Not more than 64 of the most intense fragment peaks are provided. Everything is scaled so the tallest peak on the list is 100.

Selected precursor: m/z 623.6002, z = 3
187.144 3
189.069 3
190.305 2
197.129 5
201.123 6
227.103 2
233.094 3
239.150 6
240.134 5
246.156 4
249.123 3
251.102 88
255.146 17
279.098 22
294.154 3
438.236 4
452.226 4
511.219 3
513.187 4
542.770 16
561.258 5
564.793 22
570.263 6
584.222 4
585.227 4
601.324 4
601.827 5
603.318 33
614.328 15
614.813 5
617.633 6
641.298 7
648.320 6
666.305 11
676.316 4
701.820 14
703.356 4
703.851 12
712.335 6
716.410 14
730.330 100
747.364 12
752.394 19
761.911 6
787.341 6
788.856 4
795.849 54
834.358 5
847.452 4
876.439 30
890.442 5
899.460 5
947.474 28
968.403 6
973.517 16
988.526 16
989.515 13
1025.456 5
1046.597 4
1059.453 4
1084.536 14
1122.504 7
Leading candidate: DYMGASC(+57.02)HAC(+57.02)IGGTNVR (prob. 0.99)
Formula: C74H117N25O26S3
Calculated monoisotopic mass: 1867.7764 Da
Organism: Homo sapiens
Stretches of unproven order: D1-Y2, S6-C7, G12-R17
Ion assignments:
  189.069 MG internal
  251.102 a2+
  279.098 b2+
  542.770 y10++
  603.318 y6+
  666.305 y12++
  701.820 y13++
  716.410 y7+
  730.330 y14++
  787.341 y15-NH3++
  795.849 y15++
  876.439 y8+
  947.474 y9+
  1084.536 y10+

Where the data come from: The sample is from Homo sapiens. Sample conditions: run type: fraction series; material: cell lysate tryptic digest; method: 2D SCX-RP UHPLC-MS/MS, long gradients; fraction: SCX 50 mM salt step. Spectra were acquired by HCD fragmentation.